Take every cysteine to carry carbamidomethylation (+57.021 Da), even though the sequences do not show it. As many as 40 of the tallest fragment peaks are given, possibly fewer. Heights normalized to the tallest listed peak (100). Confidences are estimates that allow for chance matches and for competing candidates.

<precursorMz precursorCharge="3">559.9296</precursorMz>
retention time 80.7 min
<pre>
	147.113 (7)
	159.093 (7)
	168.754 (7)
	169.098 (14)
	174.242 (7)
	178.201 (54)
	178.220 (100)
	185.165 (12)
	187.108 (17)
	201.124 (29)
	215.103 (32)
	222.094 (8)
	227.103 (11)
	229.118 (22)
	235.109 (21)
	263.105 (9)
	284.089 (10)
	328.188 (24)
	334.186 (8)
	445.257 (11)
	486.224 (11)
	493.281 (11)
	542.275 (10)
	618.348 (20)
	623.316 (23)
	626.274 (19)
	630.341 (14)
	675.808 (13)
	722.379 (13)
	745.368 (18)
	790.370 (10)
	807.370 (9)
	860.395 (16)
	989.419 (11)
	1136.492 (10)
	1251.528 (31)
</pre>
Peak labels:
ion	m/z
y_1	147.11
a_2	187.11
y_2-17	201.12
b_2	215.10
int DL	229.12
int DF-28	235.11
int DF	263.11
b_3	328.19
y_8-18^2	486.22
y_4	493.28
b_5	542.28
y_10^2	626.27
y_5	630.34
y_11^2	675.81
y_6	745.37
y_7	860.40
y_8	989.42
y_9	1136.49
y_10	1251.53
Shortlist:
1. VDLVDFEDN(deam)HQFAK (confidence 99%)
Calculated mass: 1676.7682 Da | Precursor error: -0.7 ppm | Intensity explained: 50% | Bonds covered: 10 of 13 | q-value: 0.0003 | Observed mass: 1676.767 Da

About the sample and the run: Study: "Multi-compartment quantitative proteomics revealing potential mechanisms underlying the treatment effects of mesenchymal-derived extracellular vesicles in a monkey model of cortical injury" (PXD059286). Material from Macaca mulatta was analysed. Recorded for this sample: material: depleted plasma; health: cortical injury of primary motor cortex; time: 14 days after injury (before second infusion). The digest was prepared with trypsin. Spectra were recorded on Orbitrap Fusion Lumos using HCD fragmentation.